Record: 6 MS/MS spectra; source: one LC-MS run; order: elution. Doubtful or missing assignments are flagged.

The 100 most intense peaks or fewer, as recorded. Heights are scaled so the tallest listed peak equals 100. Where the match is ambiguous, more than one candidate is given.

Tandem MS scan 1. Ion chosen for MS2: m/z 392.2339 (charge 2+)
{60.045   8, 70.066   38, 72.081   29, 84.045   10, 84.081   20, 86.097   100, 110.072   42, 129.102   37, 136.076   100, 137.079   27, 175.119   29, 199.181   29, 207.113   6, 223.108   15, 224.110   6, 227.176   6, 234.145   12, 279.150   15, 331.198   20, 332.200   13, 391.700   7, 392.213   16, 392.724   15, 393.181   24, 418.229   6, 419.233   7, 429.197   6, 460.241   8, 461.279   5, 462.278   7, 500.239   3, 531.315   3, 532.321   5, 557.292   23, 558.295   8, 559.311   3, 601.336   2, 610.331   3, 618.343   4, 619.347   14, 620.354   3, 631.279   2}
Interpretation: unknown

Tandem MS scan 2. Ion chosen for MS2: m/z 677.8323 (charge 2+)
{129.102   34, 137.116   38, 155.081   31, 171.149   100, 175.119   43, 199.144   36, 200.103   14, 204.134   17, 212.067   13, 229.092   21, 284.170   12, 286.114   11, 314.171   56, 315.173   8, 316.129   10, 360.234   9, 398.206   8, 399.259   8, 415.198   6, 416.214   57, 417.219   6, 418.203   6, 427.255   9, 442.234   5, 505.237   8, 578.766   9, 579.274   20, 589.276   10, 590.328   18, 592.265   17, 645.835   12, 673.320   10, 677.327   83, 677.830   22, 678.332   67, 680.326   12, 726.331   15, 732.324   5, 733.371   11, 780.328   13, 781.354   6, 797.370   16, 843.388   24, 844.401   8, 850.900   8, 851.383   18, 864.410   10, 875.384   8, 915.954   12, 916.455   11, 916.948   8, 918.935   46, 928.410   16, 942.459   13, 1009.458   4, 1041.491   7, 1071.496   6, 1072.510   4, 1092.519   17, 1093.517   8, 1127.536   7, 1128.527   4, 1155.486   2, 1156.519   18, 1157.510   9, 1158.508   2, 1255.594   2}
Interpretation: IAELDTEANNEK[Label:13C(6)15N(2)]
Probability correct: 0.65
Also possible: none found
Annotation: y2 +EK[Label:13C(6)15N(2)] 284.170, y8 928.410, y9 +L 1041.491, b3 +IAE 314.171, b4 +L 427.255, b10 1071.496, y1-18 137.116, a4 399.259, p^2+ 677.830, b3 isotope 315.173

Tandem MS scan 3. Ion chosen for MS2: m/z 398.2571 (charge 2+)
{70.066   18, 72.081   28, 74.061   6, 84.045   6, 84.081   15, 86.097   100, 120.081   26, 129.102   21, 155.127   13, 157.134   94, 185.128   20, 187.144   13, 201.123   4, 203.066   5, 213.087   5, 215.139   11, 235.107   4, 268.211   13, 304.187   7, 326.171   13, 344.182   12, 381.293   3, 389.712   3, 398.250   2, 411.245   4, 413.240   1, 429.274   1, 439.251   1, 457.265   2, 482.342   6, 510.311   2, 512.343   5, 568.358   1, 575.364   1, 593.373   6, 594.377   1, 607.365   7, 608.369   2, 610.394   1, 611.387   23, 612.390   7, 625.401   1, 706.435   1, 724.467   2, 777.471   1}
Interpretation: LSVDLIK[Label:13C(6)15N(2)]
Probability correct: 0.40
Also possible: none found
Annotation: y1 +K[Label:13C(6)15N(2)] 155.127, y2 +I 268.211, y3 +L 381.293, b2 +LS 201.123, Imm-V 72.081, Imm-L/I 86.097

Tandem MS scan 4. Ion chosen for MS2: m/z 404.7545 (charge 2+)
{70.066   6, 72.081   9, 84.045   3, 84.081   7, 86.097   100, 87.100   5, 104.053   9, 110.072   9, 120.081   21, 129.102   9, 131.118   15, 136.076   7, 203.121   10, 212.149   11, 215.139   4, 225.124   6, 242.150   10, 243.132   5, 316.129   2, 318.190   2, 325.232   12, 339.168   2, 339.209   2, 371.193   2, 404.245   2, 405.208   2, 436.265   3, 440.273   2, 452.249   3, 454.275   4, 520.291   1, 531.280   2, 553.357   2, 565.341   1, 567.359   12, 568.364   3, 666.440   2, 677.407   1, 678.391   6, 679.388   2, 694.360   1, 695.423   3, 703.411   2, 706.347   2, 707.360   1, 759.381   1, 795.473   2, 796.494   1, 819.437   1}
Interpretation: LQIELGK[Label:13C(6)15N(2)]
Probability correct: 0.80
Also possible: LQIEIGK[Label:13C(6)15N(2)] (0.20)
Mass alone cannot separate the I and L versions.
Annotation for the leading candidate: y2 +GK[Label:13C(6)15N(2)] 212.149, y3 +L 325.232, y4 +E 454.275, y5 +I 567.359, y6 +Q 695.423, b2 +LQ 242.150, y4-18 436.265, y6-18 677.407, y6-17 678.391, y6-18^2+ 339.209, b2-17 225.124, IE-28 internal 215.139, IE internal 243.132, QIE internal 371.193, Imm-E-18 84.045, Imm-L/I 86.097, Imm-L/I isotope 87.100, y5 isotope 568.364

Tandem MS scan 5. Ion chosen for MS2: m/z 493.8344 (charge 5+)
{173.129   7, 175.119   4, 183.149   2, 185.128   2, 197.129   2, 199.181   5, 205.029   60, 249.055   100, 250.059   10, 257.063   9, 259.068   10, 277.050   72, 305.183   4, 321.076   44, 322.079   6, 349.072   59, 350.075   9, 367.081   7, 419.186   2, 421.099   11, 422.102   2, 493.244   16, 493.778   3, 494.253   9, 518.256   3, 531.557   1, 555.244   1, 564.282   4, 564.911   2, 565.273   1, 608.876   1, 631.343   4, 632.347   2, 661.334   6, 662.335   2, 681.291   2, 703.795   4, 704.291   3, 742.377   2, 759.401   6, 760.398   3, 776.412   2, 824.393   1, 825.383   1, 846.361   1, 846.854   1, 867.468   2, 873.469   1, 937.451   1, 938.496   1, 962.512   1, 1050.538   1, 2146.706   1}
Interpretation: LSSESHHGGS[Phospho]PIHWVLPAGMSAK
Probability correct: 0.35
Also possible: LS[Phospho]SESHHGGSPIHWVLPAGMSAK (0.05); LSSES[Phospho]HHGGSPIHWVLPAGMSAK (0.05); LSS[Phospho]ESHHGGSPIHWVLPAGMSAK (0.05)
The site of the modification is ambiguous.
Annotation for the leading candidate: y3 +SAK 305.183, y6 +AGM 564.282, y7 +P 661.334, b13^2+ 703.795, b14^3+ +W 531.557, b15^2+ +V 846.361, a2 173.129, y7 isotope 662.335, b13^2+ isotope 704.291

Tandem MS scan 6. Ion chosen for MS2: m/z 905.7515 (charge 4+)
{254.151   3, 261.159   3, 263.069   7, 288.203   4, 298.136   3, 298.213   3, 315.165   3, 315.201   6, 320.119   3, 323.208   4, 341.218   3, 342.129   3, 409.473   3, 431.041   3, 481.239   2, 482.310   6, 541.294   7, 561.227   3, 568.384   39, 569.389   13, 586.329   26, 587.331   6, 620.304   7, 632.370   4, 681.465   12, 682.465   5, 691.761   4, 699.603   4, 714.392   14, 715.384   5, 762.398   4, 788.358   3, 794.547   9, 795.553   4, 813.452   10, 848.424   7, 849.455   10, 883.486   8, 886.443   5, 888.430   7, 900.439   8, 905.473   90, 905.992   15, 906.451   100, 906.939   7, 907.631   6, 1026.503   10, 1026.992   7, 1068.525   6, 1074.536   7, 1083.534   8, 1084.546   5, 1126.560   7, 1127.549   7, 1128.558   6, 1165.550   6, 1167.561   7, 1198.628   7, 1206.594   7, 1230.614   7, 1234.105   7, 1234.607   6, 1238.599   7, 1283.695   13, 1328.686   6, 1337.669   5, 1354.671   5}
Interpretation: VAHGTLSDSALDAVETQKDLLGTSGLMLLLPPKVK at M+2
Probability correct: 0.90
Also possible: none found
Theoretical neutral mass: 3616.9750 Da
Matched intensity: 22%
Annotation: y5 568.384, y6 +L 681.465, y7 +L 794.547, y8 +L 907.631, b12 1167.561, b13 +A 1238.599, b14 +V 1337.669, b20^2+ 1026.503, b25^2+ 1234.105, b21-17^2+ 1074.536, PPK internal 323.208, y5 isotope 569.389, y6 isotope 682.465, y7 isotope 795.553, b25^2+ isotope 1234.607

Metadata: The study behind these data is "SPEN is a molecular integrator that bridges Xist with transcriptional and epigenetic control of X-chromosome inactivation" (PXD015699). Derived from Mus musculus. Sample conditions: material: nuclear extract; extract: GFP-trap immunoprecipitate. Proteins were digested with trypsin. Precursors were fragmented using HCD; instrument: Q Exactive HF-X.